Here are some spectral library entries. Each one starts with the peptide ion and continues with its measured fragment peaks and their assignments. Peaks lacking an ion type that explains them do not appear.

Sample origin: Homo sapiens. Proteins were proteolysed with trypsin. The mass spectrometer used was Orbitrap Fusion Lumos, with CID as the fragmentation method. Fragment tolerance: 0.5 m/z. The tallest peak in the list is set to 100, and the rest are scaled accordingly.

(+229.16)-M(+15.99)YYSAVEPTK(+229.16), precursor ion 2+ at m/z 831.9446
376.22; 16 <y1>
574.33; 100 <y3>
1089.72; 64 <b7>
Conf.: 99%